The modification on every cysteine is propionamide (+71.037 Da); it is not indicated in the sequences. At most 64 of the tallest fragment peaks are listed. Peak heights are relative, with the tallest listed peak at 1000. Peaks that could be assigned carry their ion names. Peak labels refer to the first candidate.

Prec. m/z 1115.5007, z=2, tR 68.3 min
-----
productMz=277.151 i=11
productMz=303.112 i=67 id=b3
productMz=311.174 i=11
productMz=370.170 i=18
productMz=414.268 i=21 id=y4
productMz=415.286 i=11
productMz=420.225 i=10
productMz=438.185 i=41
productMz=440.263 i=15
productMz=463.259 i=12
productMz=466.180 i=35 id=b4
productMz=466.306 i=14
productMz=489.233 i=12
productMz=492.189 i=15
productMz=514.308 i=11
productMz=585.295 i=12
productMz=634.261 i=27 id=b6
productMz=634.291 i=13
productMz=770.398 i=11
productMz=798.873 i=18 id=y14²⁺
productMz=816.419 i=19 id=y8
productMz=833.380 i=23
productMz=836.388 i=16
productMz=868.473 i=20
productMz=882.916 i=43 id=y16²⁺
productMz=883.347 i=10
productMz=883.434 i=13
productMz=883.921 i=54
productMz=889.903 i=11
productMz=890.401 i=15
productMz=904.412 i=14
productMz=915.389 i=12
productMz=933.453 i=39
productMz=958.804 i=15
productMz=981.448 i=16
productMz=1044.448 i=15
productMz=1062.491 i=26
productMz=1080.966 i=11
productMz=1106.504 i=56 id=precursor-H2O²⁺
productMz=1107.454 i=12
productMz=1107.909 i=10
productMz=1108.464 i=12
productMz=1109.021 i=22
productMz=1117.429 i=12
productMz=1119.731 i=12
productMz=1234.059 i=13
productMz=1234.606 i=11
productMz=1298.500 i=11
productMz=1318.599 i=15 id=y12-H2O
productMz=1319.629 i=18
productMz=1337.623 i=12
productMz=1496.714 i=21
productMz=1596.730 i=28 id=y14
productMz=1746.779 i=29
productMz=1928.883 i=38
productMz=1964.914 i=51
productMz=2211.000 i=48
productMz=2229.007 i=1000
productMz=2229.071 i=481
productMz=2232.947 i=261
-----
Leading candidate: GCAYPAPYLDEYGETDPGLK
Match confidence: 90%
Next best: nothing close
Modified residues: only the fixed ones
Molecular formula: C100H144N22O34S
Calculated mass: 2228.9936 Da
Intensity explained: 11%
Protein's organism: Homo sapiens
Order not shown by the fragments: G1-A3, P5-A6, P7-Y12, G13-D16, P17-K20

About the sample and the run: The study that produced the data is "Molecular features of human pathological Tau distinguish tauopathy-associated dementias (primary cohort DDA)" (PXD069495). Species sampled: Homo sapiens. Sample conditions: material: cerebral cortex; clinical group: chronic traumatic encephalopathy; extract: sarkosyl-insoluble fraction. Digestion enzyme: trypsin. Instrument used: timsTOF Pro.